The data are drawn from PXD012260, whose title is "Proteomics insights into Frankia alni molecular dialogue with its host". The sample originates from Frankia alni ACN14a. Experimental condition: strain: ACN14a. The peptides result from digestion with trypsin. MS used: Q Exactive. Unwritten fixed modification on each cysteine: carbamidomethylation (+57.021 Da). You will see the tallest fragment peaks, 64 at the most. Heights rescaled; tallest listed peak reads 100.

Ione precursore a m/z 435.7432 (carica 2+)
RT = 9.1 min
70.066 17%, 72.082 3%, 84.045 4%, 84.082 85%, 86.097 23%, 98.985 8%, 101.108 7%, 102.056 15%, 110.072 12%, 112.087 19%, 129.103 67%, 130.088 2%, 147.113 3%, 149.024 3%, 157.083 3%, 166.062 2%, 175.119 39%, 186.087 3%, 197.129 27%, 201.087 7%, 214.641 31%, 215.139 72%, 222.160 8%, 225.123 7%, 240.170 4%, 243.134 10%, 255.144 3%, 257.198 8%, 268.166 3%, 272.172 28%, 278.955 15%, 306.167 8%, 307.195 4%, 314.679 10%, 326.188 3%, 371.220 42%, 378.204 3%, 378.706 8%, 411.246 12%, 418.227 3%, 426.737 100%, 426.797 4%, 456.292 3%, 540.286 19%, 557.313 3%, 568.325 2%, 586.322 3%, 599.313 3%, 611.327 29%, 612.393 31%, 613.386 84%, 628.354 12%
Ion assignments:
426.74  precursor-H2O++
215.14  a2+
371.22  y6++
175.12  y1+
611.33  y5-NH3+
272.17  y2+
86.10  imm(L/I)
112.09  imm(R-NH3)
540.29  y4-NH3+
70.07  imm(P)
102.06  a1+
628.35  y5+
411.25  y3-NH3+
243.13  b2+
314.68  y5++
306.17  y5-NH3++
225.12  b2-H2O+
201.09  int AE
84.05  imm(E-H2O)
255.14  y2-NH3+
557.31  y4+
599.31  b5+
Top hit: ELAERPR (confidence 0.99)
PTMs: none
Theoretical neutral mass: 869.4719 Da
Share of listed intensity explained: 52%
Bond coverage: 5 of 6
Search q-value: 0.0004
Species: Frankia alni
Observed mass: 869.472 Da
Order not fixed by the main ion series: E4-R5